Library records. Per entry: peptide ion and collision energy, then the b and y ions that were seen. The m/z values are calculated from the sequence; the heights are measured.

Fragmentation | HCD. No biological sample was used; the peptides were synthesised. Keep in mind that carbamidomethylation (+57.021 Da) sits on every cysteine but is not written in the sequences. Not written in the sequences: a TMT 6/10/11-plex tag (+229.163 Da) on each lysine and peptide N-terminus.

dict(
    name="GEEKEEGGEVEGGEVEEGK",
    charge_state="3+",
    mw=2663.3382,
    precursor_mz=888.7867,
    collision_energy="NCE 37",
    mz=np.array([1504.733,1502.774,1403.705,1274.663,1261.647,1217.641,1162.579,1160.620,1145.042,1125.063,1060.542,1052.010,1033.536,1031.577,987.489,976.515,937.955,919.493,902.535,873.433,844.923,816.412,790.451,751.891,702.356,691.382,637.835,609.324,580.814,562.340,545.277,516.292,451.771,433.297,416.234,376.276,287.192]),
    rel=np.array([3,2,5,2,6,2,16,3,1,2,4,10,33,4,10,11,37,7,3,21,17,48,28,35,100,51,17,11,31,47,14,21,8,74,13,18,6]),
    label=["y13","b10","b9","b8","y10","b7","y9","b6","b18^2+","y17^2+","y16^2+","b16^2+","y8","b5","b15^2+","y7","b14^2+","y6","b4","b13^2+","b12^2+","b11^2+","y5","b10^2+","b9^2+","y4","b8^2+","b7^2+","b6^2+","y3","b3","b5^2+","b4^2+","y2","b2","y1","b1"]
)

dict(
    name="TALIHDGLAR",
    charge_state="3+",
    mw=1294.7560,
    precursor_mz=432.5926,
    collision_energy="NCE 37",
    mz=np.array([781.432,668.347,628.423,531.289,515.339,469.269,440.758,416.262,402.255,391.219,383.245,359.240,334.677,331.218,246.156,175.119]),
    rel=np.array([4,22,30,52,100,6,4,59,77,1,3,2,23,13,3,23]),
    label=["y7","y6","b4","y5","b3","b7^2+","b6^2+","y4","b2","y7^2+","b5^2+","y3","y6^2+","b1","y2","y1"]
)

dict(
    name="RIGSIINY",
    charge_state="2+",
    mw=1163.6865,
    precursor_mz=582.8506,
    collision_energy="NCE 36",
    mz=np.array([983.620,869.577,756.493,643.409,556.377,499.355,492.314,435.292,409.208,386.271,378.750,322.208,296.124,182.081]),
    rel=np.array([21,36,86,28,1,1,100,59,2,9,48,42,26,25]),
    label=["b7","b6","b5","b4","b3","b2","b7^2+","b6^2+","y3","b1","b5^2+","b4^2+","y2","y1"]
)